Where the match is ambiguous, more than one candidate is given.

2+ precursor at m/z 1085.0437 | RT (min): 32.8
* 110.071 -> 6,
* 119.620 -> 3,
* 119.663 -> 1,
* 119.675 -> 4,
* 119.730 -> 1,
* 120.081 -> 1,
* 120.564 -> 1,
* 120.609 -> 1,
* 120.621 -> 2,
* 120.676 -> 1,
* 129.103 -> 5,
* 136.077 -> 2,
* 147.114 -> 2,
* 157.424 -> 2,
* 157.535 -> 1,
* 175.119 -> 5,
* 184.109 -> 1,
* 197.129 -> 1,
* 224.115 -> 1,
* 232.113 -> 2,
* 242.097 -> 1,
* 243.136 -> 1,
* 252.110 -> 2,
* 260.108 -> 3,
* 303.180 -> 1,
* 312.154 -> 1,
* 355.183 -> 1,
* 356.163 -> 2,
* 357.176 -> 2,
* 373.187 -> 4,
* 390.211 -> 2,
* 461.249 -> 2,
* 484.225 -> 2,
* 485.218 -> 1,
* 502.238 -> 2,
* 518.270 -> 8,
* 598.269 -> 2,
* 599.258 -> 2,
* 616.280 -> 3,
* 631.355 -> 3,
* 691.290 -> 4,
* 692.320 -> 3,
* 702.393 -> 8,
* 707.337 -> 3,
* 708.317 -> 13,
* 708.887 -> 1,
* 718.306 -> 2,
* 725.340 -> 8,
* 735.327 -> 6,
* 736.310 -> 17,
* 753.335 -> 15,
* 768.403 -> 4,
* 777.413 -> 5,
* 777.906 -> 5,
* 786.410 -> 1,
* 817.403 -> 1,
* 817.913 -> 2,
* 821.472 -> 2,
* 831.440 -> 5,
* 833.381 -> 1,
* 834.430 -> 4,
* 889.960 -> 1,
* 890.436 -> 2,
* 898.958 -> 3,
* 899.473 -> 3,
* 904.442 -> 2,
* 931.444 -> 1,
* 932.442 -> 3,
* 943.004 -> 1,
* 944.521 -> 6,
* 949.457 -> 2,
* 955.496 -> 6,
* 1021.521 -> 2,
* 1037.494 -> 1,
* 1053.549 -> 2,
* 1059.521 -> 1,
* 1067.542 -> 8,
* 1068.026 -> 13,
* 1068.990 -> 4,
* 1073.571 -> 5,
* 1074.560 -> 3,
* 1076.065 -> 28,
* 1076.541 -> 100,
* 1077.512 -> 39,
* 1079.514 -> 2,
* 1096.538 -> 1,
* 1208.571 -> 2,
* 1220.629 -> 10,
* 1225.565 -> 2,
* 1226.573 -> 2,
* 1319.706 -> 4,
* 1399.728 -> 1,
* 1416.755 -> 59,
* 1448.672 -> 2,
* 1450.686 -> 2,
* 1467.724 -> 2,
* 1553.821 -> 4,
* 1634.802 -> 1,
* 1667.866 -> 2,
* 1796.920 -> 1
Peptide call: QMLENHPVFELEALGASQR
Match probability: 99%
Modified residues: none
Molecular formula: C94H149N27O30S
Mass error: +2.0 ppm
Explained intensity: 68%
Bond coverage: 17 of 18
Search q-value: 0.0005
Protein match: Aspartate-semialdehyde dehydrogenase (asd, Q6LXG0)
Protein positions: 20-38
Measured neutral mass: 2168.073 Da
Termini: one end was not made by the enzyme
Order not shown by the fragments: Q1-M2
Interpreted peaks: 110.07 -> immonium H, 120.08 -> immonium F, 175.12 -> y1, 197.13 -> PV internal, 224.12 -> NH-CO internal, 232.11 -> a2, 242.10 -> b2-H2O, 243.14 -> LE internal, 252.11 -> NH internal, 260.11 -> b2, 303.18 -> y2, 355.18 -> b3-H2O, 356.16 -> b3-NH3, 357.18 -> LEN internal, 373.19 -> b3, 390.21 -> y3, 461.25 -> y4, 484.23 -> b4-H2O, 485.22 -> b4-NH3, 502.24 -> b4, 518.27 -> y5, 598.27 -> b5-H2O, 599.26 -> b5-NH3, 616.28 -> b5, 631.36 -> y6, 702.39 -> y7, 708.89 -> y13²⁺, 725.34 -> b12-H2O²⁺, 735.33 -> b6-H2O, 736.31 -> b6-NH3, 753.34 -> b6, 768.40 -> y14-H2O²⁺, 777.41 -> y14²⁺, 817.40 -> b14-H2O²⁺, 817.91 -> b14-NH3²⁺, 831.44 -> y8, 833.38 -> b7-NH3, 834.43 -> y15²⁺, 889.96 -> y16-H2O²⁺, 890.44 -> b16²⁺, 898.96 -> y16²⁺, 931.44 -> b8-H2O, 932.44 -> b8-NH3, 944.52 -> y9, 949.46 -> b8, 955.50 -> y17²⁺, 1073.57 -> y10, 1076.54 -> precursor-NH3²⁺, 1079.51 -> b9-NH3, 1096.54 -> b9, 1220.63 -> y11, 1225.57 -> b10, 1226.57 -> b10 M+1, 1319.71 -> y12, 1399.73 -> y13-NH3, 1416.76 -> y13, 1450.69 -> b12-NH3, 1467.72 -> b12, 1553.82 -> y14, 1634.80 -> b14-NH3, 1667.87 -> y15, 1796.92 -> y16

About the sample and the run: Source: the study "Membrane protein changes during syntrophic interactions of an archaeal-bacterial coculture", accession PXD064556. Organisms in this study: Nitratidesulfovibrio vulgaris str. Hildenborough and Methanococcus maripaludis S2. Recorded for this sample: treatment: monoculture; material: whole cells; medium: CCMA medium, anaerobic, 37 °C; time: stationary phase. Digestion protease: trypsin. These are HCD spectra acquired on Orbitrap Exploris 480.